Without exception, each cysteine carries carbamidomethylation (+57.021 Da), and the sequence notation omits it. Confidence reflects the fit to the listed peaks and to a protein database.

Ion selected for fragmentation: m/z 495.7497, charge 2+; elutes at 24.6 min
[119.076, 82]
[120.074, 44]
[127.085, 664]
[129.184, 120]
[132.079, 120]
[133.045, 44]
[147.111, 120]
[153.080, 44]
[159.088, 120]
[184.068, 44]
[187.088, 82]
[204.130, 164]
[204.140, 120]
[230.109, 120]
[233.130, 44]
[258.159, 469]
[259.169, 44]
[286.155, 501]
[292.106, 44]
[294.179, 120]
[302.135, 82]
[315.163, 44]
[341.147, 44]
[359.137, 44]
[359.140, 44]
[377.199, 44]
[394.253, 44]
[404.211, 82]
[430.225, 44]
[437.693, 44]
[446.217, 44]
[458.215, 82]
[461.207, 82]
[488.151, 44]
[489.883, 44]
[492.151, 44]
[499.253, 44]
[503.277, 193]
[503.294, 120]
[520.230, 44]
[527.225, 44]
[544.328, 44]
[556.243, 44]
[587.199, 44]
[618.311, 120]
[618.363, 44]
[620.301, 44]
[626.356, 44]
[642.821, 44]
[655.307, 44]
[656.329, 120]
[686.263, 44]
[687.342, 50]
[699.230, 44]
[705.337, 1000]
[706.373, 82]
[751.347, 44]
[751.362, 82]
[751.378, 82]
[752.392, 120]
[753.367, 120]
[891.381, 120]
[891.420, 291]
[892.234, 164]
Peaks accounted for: y7 705.337, b2 286.155, a2 258.159, y8 891.420, y5 503.277, y2 204.130, y1 147.111, Imm-W 159.088, y6 618.311, int(SDV) 302.135, y4 404.211, y7-H2O 687.342, y3-H2O 315.163, y8-NH3++ 437.693, y8++ 446.217
Shortlist:
1) VWSDVAEGK, probability 0.99
Mods: none
Elemental formula: C44H67N11O15
Precursor error: +3.1 ppm
Share of listed intensity explained: 46%
Bond coverage: 7 of 8
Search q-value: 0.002
Precursor neutral mass: 989.485 Da

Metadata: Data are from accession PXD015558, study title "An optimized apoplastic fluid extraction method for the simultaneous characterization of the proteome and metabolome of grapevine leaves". The sample under study is from Vitis vinifera. Experimental condition: material: leaf apoplastic fluid; extract: apoplastic proteins, methanol/ammonium acetate precipitated, in-gel trypsin digest. Proteolytic enzyme: trypsin. The mass spectrometer used for acquisition was TripleTOF 6600.